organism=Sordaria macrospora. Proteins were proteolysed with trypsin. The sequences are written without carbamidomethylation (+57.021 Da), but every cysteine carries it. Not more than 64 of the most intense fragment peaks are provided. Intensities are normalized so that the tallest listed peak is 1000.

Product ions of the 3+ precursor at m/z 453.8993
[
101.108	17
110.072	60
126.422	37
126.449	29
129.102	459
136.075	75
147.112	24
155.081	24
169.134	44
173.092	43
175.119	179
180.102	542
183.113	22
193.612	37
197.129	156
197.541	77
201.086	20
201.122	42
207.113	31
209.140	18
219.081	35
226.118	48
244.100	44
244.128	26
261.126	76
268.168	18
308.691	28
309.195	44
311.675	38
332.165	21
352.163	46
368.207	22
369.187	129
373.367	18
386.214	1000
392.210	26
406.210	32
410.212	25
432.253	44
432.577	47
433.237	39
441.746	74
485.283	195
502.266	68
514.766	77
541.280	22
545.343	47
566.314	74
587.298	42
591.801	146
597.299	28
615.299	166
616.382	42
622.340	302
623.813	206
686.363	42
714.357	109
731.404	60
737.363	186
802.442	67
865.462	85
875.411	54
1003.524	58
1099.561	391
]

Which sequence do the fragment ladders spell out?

Precursor neutral mass is 1358.676 Da (m/z 453.8993, charge state 3+).

y series, C-terminal end first, starting from the mass of water plus a proton (19.018):
y1 175.119: +156.101 = R
y3 386.214: +211.095 = a gap consistent with N + P
y4 485.283: +99.069 = V
y5 622.340: +137.057 = H
y6 737.363: +115.023 = D
y7 865.462: +128.099 = K
y9 1099.561: +234.099 = a gap consistent with A + Y, or F + S, or H + P
Last y ion to MH+: 260.12 = a gap consistent with L/I + M(+15.99), or P + Y

b ions, from the N-terminus, starting at a proton (1.007):
b2 261.126: +260.119 = a gap consistent with L/I + M(+15.99), or P + Y
b3 332.165: +71.039 = A
b? 875.411: +543.246 = unidentified residues

b 332.165 plus y 865.462 differs from the neutral mass plus two protons by 163.06 = Y

Result: <gap 260.119>AYKDHV<gap 211.095>R, incomplete where a mass is shown.

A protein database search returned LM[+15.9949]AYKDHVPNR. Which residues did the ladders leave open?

260.119 = LM[+15.9949] (calculated 260.119)
211.095 = PN (calculated 211.096)
Its calculated mass is 1358.677 Da, and the precursor gives 1358.676.

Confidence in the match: 0.99
Annotation: 101.108: Imm-K; 110.072: Imm-H; 136.075: Imm-Y; 175.119: y1; 193.612: y3(2+); 197.129: b2-CH4SO; 219.081: int(M[+15.9949]A); 244.128: int(KD); 261.126: b2; 268.168: b3-CH4SO; 311.675: y5(2+); 332.165: b3; 352.163: int(DHV); 368.207: y3-H2O; 369.187: y6(2+); 386.214: y3; 433.237: y7(2+); 485.283: y4; 514.766: y8(2+); 541.280: y9-H2O(2+); 591.801: y10-CH4SO(2+); 615.299: y10-NH3(2+); 622.340: y5; 623.813: y10(2+); 737.363: y6; 865.462: y7; 875.411: b7; 1099.561: y9
Probable second peptide in the scan: LDKAEADAIREK (3+), giving 147.112: y1; 545.343: y4; 616.382: y5; 731.404: y6; 802.442: y7